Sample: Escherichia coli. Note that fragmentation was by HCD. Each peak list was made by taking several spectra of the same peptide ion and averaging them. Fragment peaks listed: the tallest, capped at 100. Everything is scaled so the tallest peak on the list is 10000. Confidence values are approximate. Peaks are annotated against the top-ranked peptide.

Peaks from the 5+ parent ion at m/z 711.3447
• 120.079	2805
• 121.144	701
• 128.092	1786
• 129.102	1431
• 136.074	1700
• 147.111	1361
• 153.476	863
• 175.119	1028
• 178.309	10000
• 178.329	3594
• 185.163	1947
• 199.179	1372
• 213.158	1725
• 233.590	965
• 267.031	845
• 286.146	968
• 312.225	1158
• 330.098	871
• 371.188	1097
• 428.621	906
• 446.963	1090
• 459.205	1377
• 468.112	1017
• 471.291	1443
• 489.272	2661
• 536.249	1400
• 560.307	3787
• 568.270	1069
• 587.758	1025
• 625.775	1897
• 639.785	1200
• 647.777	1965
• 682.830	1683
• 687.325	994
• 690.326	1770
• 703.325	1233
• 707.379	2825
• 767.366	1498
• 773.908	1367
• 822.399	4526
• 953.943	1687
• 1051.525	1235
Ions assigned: y1 +R 175.119; y4 +SVQ 489.272; y5 +A 560.307; y6 +F 707.379; y7 +D 822.399; b2 +LV 213.158; b3 +V 312.225; y2-NH3 286.146; a2 185.163; F immonium 120.079
Putative peptide: LVVLGGPAM(ox)N(deam)IGLGGGAASSM(ox)ASGQSDADLDFASVQR
Reliability: 60%